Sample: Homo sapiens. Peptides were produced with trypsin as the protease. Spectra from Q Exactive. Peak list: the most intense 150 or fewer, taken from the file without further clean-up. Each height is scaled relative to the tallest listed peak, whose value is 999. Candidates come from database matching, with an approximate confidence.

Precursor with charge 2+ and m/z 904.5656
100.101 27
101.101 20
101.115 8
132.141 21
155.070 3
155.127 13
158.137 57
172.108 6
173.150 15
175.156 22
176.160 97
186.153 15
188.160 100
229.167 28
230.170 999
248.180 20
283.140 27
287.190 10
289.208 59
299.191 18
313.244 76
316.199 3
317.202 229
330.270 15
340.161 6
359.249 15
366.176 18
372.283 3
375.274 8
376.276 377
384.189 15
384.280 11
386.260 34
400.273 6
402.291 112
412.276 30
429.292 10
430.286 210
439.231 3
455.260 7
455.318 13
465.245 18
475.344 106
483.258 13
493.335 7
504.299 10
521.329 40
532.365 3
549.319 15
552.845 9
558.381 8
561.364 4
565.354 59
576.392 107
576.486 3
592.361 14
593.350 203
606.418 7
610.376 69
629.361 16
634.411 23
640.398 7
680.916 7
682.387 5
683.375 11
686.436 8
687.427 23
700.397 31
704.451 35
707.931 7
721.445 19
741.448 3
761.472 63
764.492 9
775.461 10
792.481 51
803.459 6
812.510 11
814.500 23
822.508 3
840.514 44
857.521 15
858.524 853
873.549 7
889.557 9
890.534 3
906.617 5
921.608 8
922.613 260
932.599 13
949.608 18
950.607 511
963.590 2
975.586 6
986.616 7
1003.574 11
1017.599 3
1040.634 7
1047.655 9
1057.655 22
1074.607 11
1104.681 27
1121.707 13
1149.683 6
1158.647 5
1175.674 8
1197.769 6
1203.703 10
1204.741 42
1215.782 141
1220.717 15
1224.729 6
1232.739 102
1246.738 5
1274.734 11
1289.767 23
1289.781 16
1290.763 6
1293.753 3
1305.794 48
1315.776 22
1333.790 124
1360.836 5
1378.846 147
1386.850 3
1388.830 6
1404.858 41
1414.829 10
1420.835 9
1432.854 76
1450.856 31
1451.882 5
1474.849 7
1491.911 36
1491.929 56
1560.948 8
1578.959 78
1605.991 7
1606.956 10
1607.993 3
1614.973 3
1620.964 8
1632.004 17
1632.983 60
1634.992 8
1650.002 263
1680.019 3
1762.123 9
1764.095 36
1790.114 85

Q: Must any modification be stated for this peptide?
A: Yes. Modification list: a TMT 6/10/11-plex tag on the N-terminus, a TMT 6/10/11-plex tag on K4 and a TMT 6/10/11-plex tag on K10.

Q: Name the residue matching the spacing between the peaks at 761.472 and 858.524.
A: The difference is 97.052, which corresponds to proline (P), residue mass 97.053.

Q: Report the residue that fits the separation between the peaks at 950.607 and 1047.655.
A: Measured gap 97.048 versus residue mass 97.053: a match to proline (P).

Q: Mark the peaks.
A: 376.276 y1, 475.344 y2, 576.392 y3, 704.451 y4, 761.472 y5, 858.524 y6, 1215.782 y7, 1378.846 y8, 1491.929 y9, 317.202 b1, 430.286 b2, 593.350 b3, 950.607 b4, 1047.655 b5, 1104.681 b6, 552.845 b6++, 1232.739 b7, 1333.790 b8, 1432.854 b9, 359.249 y1-NH3, 558.381 y3-H2O, 686.436 y4-H2O, 687.427 y4-NH3, 840.514 y6-H2O, 1197.769 y7-H2O, 1360.836 y8-H2O, 680.916 y8-H2O++, 412.276 b2-H2O, 932.599 b4-H2O, 1315.776 b8-H2O, 707.931 b9-H2O++, 289.208 a1, 402.291 a2, 565.354 a3, 922.613 a4, 1204.741 a7, 1305.794 a8, 1404.858 a9, 283.140 internal PGQ, 384.189 internal PGQT, 455.318 internal K(+229.16)P, 483.258 internal PGQTV, 493.335 internal YK(+229.16)-CO, 521.329 internal YK(+229.16), 634.411 internal IYK(+229.16), 640.398 internal K(+229.16)PGQ, 230.170 tag ion

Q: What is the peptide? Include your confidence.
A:
- (+229.16)-SIYK(+229.16)PGQTVK(+229.16) (prob. 99%)